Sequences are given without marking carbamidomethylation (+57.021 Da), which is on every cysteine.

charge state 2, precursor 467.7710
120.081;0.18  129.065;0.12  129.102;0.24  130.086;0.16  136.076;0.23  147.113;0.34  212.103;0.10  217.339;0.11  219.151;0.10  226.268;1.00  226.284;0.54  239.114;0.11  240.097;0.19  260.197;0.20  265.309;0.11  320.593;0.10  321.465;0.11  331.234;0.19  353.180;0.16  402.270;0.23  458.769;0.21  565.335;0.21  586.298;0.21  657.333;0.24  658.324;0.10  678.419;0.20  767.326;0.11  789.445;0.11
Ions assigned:
- 147.113: y1
- 260.197: y2
- 331.234: y3
- 402.270: y4
- 565.335: y5
- 678.419: y6
- 129.102: y1-H2O
- 130.086: y1-NH3
- 789.445: y7-NH3
- 239.114: b2-H2O
- 240.097: b2-NH3
- 353.180: b3-NH3
- 586.298: b5-H2O
- 657.333: b6-H2O
- 658.324: b6-NH3
- 458.769: precursor-H2O^2
- 136.076: imm(Y)
Candidate sequences:
* QQLYAALK (prob. 0.99)
Mods: none
Chemical formula: C43H71N11O12
Monoisotopic mass: 933.5284 Da
Precursor mass error: -1.0 ppm
Explained intensity: 56%
Cleavages seen: 6 of 7
Protein: SAP domain-containing protein (CHLRE_15g635650v5, A0A0M5MUP5)
Species: Chlamydomonas reinhardtii

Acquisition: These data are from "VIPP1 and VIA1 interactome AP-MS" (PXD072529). The study's record names Synechocystis sp. PCC 6803 and Chlamydomonas reinhardtii. The study identifies interaction partners of the chloroplast protein VIA1 and the thylakoid remodelling factor VIPP1, using FLAG and anti-VIPP1 co-immunoprecipitation with mass spectrometry in Chlamydomonas reinhardtii under standard and high light, in wild type and via1 backgrounds, with bead-only or untagged controls. A FLAG IP of a tagged VIA1 ortholog in Synechocystis sp. PCC 6803 tests conservation. The sample: extract: co-immunoprecipitation eluate, in-gel trypsin digest. Enzymatic digestion was performed using trypsin. Fragmented using HCD.